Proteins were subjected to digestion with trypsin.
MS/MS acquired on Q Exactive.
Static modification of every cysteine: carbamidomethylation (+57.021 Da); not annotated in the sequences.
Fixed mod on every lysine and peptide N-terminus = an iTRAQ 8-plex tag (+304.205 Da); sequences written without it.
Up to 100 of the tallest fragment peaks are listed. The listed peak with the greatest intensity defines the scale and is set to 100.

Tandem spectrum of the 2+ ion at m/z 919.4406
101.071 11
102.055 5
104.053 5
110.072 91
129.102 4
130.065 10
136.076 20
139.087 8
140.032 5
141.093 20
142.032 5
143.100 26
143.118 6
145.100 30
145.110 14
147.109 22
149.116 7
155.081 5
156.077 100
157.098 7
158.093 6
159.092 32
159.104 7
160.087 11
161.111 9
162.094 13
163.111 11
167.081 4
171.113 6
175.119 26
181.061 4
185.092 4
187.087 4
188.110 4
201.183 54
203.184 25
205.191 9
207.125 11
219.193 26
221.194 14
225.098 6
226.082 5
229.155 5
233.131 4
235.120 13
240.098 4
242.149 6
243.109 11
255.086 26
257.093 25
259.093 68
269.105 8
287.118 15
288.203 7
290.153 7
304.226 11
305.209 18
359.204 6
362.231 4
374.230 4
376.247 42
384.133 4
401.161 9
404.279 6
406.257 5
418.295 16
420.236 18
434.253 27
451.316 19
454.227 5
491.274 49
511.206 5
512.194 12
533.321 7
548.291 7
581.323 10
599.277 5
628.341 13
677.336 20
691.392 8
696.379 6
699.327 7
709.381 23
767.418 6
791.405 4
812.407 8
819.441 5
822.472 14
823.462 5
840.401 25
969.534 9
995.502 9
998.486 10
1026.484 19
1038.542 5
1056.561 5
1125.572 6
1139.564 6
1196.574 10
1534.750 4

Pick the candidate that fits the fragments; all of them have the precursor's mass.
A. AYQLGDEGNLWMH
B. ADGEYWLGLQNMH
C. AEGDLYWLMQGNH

B fits best.

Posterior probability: 99%
Fragment annotation: 156.077 (y1+), 287.118 (y2+), 401.161 (y3+), 699.327 (y6+), 812.407 (y7+), 998.486 (y8+), 376.247 (b1+), 491.274 (b2+), 548.291 (b3+), 677.336 (b4+), 840.401 (b5+), 1026.484 (b6+), 1139.564 (b7+), 1196.574 (b8+), 269.105 (y2-H2O+), 384.133 (y3-NH3+), 511.206 (y4-H2O+), 512.194 (y4-NH3+), 1534.750 (b11-NH3+), 101.071 (immonium Q), 102.055 (immonium E), 104.053 (immonium M), 110.072 (immonium H), 136.076 (immonium Y), 159.092 (immonium W), 305.209 (cleaved tag)